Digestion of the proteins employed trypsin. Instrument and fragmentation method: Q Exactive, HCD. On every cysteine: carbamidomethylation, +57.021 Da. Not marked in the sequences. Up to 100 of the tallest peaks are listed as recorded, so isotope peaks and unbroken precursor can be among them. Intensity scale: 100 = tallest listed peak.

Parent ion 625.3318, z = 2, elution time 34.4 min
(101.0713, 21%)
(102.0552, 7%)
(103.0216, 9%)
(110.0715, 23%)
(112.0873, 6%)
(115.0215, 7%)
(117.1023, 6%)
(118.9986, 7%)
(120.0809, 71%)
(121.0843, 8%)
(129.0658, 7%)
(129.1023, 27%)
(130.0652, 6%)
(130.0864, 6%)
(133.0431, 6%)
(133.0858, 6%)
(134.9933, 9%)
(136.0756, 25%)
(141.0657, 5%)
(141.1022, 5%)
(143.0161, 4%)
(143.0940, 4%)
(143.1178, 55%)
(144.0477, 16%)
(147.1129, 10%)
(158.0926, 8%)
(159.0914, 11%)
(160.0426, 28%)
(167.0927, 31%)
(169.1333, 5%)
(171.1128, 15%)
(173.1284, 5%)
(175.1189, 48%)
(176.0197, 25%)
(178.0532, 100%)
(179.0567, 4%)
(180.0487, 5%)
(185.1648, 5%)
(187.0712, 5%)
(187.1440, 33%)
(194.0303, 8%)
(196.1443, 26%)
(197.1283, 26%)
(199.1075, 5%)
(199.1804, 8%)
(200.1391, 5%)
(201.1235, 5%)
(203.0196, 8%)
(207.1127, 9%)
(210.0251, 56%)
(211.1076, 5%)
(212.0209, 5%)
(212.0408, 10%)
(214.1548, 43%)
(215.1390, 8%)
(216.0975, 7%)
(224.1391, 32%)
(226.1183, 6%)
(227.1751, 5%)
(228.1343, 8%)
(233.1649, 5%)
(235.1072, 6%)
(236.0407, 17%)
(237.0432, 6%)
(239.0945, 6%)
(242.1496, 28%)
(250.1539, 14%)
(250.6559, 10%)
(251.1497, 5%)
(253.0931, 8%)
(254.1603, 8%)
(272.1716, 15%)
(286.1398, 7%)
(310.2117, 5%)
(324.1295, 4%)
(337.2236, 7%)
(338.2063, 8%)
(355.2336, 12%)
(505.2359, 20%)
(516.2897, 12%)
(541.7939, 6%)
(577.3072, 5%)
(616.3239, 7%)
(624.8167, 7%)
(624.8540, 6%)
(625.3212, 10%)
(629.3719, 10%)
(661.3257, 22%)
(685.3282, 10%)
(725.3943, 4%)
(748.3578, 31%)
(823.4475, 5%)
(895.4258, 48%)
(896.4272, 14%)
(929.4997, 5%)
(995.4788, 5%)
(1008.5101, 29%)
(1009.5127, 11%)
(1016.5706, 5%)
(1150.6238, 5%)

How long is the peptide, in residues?
Peptide length = 12 residues.

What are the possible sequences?
QLIFSGVGGTDR
Reliability: 0.99

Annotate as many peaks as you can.
y1	175.12
y5	505.24
y7	661.33
y8	748.36
y9	895.43
y10	1008.51
b2	242.15
b3	355.23
y1-NH3	158.09
b2-H2O	224.14
b3-H2O	337.22
b3-NH3	338.21
a1	101.07
a2	214.15
prec-H2O^2	616.32
int(GGT)	216.10
imm. R-NH3	112.09
imm. F	120.08
imm. F+i	121.08
y9+i	896.43
y10+i	1009.51

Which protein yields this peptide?
CS domain-containing protein (BOX15_Mlig002721g5, A0A267E1H9), residues 43 to 54 (shared; other genes: 2).

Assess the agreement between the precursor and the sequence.
By calculation the m/z is 625.3304, which means an error of +2.2 ppm.

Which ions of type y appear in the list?
y1, y5, y7, y8, y9 and y10.

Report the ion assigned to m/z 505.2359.
Assignment for m/z 505.2359: y5, i.e. the last 5 residues (GGTDR), charge 1+.